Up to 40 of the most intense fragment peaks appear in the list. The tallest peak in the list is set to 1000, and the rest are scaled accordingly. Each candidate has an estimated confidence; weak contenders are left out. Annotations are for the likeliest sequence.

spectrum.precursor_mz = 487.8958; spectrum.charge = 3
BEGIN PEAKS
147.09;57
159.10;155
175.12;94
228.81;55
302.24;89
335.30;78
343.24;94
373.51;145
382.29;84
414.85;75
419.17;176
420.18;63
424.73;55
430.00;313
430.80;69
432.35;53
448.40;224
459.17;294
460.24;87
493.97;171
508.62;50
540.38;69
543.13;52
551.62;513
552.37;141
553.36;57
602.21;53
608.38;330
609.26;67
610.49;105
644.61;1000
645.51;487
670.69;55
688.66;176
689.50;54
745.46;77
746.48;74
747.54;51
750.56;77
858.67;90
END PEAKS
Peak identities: [(159.10, "imm. W"), (175.12, "b2 or y1"), (335.30, "y2"), (343.24, "b3-H2O"), (373.51, "y5^2"), (448.40, "y3"), (459.17, "y10^3"), (493.97, "y7^2"), (551.62, "y8^2"), (608.38, "y4"), (609.26, "y4 isotope"), (644.61, "y9^2 or b10^2"), (745.46, "y5"), (858.67, "y6")]
Sequence: SSWDKIHC(+57.02)IC(+57.02)R (very strong)
Modified residues: carbamidomethylation on C8 and carbamidomethylation on C10 | Calculated monoisotopic mass: 1460.6653 Da | Precursor error: +0.2 ppm | Intensity explained: 55%

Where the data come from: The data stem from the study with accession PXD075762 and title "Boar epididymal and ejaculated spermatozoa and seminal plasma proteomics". This one is from Sus scrofa domesticus. Sample details: strain: Pietrain; material: epididymal spermatozoa; health: mature fertile; fraction: gel band 19; extract: SDS extraction, SDS-PAGE in-gel tryptic digest. For digestion, trypsin was used. How were the spectra acquired? On LTQ Orbitrap Velos, using CID. Fragment m/z values are accurate only to about 0.5.